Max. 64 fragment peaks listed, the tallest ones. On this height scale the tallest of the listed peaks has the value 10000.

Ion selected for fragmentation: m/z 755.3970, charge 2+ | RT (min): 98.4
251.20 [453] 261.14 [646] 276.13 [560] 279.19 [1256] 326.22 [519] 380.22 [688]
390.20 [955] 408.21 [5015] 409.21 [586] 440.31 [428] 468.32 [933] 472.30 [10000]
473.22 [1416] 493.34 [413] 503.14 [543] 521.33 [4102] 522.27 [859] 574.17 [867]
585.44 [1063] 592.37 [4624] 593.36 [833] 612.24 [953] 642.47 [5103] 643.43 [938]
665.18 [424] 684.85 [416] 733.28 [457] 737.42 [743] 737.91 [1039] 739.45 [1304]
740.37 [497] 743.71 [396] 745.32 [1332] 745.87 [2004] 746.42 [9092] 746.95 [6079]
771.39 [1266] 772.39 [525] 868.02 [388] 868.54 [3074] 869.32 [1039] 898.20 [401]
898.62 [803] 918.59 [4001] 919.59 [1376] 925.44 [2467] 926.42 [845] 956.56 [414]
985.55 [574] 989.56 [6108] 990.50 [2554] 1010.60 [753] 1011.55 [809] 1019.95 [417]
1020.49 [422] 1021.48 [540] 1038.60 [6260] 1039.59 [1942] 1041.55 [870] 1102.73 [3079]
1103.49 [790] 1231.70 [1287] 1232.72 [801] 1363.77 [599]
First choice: [+27.9949]-IHEIAFEGLPVEK [probable, 85%]
Modified residues: formylation on the N-terminus
Elemental formula: C70H108N16O21
Monoisotopic mass: 1508.7875 Da
Matched intensity: 79%
Bond coverage: 11 of 12
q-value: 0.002
Taxon: Prymnesium parvum
Precursor neutral mass: 1508.779 Da
Residues the ladder does not order: P10-V11
Explained peaks: 276.13 -> y(2) | 472.30 -> y(4) | 585.44 -> y(5) | 642.47 -> y(6) | 771.39 -> y(7) | 918.59 -> y(8) | 989.56 -> y(9) | 1102.73 -> y(10) | 1231.70 -> y(11) | 684.85 -> y(12)(2+) | 279.19 -> b(2) | 408.21 -> b(3) | 521.33 -> b(4) | 592.37 -> b(5) | 739.45 -> b(6) | 868.54 -> b(7) | 925.44 -> b(8) | 1038.60 -> b(9) | 1363.77 -> b(12) | 261.14 -> b(2)-H2O | 390.20 -> b(3)-H2O | 1020.49 -> b(9)-H2O | 251.20 -> a(2) | 380.22 -> a(3) | 493.34 -> a(4) | 1010.60 -> a(9) | 746.42 -> prec-H2O(2+) | 409.21 -> b(3) isotope | 473.22 -> y(4) isotope | 522.27 -> b(4) isotope | 593.36 -> b(5) isotope | 643.43 -> y(6) isotope | 740.37 -> b(6) isotope | 772.39 -> y(7) isotope | 919.59 -> y(8) isotope | 926.42 -> b(8) isotope | 990.50 -> y(9) isotope | 1039.59 -> b(9) isotope | 1232.72 -> y(11) isotope

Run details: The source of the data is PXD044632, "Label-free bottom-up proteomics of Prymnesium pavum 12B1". Sample origin: Prymnesium parvum. Cleaved with trypsin. Instrument and fragmentation method: Orbitrap Fusion, CID. Fragment tolerance: 0.5 m/z.